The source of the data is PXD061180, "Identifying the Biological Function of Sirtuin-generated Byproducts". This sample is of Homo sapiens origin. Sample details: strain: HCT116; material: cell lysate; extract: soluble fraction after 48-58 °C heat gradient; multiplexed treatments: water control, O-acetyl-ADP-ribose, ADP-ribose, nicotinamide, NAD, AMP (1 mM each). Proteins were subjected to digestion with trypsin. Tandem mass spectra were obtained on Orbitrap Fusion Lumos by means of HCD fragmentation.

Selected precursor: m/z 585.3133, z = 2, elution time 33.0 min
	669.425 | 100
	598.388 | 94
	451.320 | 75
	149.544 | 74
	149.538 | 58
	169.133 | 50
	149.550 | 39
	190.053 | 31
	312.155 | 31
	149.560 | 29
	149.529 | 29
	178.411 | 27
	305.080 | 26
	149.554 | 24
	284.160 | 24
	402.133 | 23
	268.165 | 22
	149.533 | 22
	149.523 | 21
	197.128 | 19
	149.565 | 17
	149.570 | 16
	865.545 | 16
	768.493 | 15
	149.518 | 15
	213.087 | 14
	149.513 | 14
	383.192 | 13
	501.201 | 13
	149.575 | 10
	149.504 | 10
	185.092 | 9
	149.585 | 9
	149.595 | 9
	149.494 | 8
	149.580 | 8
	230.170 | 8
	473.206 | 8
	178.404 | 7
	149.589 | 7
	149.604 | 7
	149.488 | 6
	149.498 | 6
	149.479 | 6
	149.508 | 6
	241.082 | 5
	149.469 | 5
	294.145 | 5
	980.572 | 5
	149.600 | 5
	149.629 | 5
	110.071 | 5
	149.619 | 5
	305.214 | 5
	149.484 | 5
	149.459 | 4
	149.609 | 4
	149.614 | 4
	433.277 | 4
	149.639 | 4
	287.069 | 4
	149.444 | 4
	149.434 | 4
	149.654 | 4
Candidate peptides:
1. (+42.01)-M(+15.99)DPVAFK(+304.21) (confidence 99%)
Monoisotopic mass: 1168.6123 Da
Share of listed intensity explained: 42%
Bonds covered: 6 of 6
Species: Homo sapiens
Observed mass: 1168.612 Da
Order taken from the database: none
Peak identities: 190.053 -> b(1), 241.082 -> b(2)-CH4SO, 268.165 -> internal PVA, 287.069 -> b(2)-H2O, 305.080 -> b(2), 305.214 -> intact tag, 312.155 -> internal DPV, 383.192 -> internal DPVA, 402.133 -> b(3), 433.277 -> y(5)++, 451.320 -> y(1), 473.206 -> a(4), 501.201 -> b(4), 598.388 -> y(2), 669.425 -> y(3), 768.493 -> y(4), 865.545 -> y(5), 980.572 -> y(6)